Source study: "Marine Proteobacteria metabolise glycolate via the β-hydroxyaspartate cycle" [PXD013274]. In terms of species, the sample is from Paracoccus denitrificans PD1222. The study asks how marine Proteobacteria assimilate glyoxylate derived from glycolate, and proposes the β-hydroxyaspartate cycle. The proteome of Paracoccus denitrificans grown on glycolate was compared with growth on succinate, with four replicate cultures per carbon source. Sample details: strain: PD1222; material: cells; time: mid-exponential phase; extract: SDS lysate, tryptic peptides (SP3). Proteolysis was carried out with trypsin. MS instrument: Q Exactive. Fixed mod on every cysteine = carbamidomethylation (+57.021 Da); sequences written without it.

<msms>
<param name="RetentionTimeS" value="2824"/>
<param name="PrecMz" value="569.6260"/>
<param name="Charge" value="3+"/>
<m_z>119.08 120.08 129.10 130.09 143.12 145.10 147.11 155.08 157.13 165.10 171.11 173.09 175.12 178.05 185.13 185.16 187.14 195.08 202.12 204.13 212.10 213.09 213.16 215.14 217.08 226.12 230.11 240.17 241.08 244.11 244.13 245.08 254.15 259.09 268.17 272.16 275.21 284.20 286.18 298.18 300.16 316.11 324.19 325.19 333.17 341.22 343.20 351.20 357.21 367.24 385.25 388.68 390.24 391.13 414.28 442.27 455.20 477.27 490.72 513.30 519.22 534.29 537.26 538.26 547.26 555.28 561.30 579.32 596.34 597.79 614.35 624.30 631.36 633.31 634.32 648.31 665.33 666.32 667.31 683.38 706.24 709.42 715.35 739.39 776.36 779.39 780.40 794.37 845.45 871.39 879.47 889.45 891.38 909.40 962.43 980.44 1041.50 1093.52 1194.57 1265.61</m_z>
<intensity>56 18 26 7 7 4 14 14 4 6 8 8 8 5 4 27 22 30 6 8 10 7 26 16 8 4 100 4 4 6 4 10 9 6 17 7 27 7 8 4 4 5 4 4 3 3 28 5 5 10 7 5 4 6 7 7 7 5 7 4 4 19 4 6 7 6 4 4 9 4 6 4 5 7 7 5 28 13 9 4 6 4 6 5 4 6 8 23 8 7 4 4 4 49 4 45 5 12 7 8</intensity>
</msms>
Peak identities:
230.11,b2
909.40,y8
980.44,y9
665.33,y6
343.20,b3
185.16,int(LV-CO)
275.21,y2
213.16,int(LV)
129.10,y1-H2O
794.37,y7
187.14,int(TL-CO)
534.29,y5
268.17,int(ATL-H2O)
215.14,int(TL)
147.11,y1
155.08,int(AT-H2O)
1093.52,y10
212.10,b2-H2O
245.08,int(DE)
254.15,int(VAT-H2O)
596.34,b6-H2O
286.18,int(ATL)
217.08,int(DE-CO)
173.09,int(AT)
171.11,int(VA)
1265.61,y12
284.20,int(LVA)
143.12,int(VA-CO)
1194.57,y11
633.31,y12^2
272.16,int(VAT)
455.20,y8^2
547.26,y10^2
213.09,b2-NH3
385.25,int(LVAT)
130.09,y1-NH3
442.27,b4
490.72,y9^2
538.26,y10-H2O^2
391.13,int(MGSD)
202.12,a2
614.35,b6
739.39,y14^2
388.68,y7-H2O^2
357.21,int(ATLA)
477.27,y4
316.11,int(ADE)
325.19,b3-H2O
962.43,y9-H2O
776.36,y7-H2O
157.13,int(LA-CO)
597.79,y11^2
300.16,int(LAD)
145.10,int(AT-CO)
390.24,y3
244.13,int(DK)
891.38,y8-H2O
513.30,b5
185.13,int(LA)
624.30,y12-H2O^2
709.42,b7-H2O
333.17,y6^2
341.22,int(QLV)
Candidate: TQLVATLADEMGSDKK - confident
Mods: none; Matched intensity: 72%; Backbone bonds with an ion: 14 of 15; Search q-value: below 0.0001; Species: Paracoccus denitrificans; Neutral mass: 1705.856 Da; Order not fixed by the main ion series: T1-Q2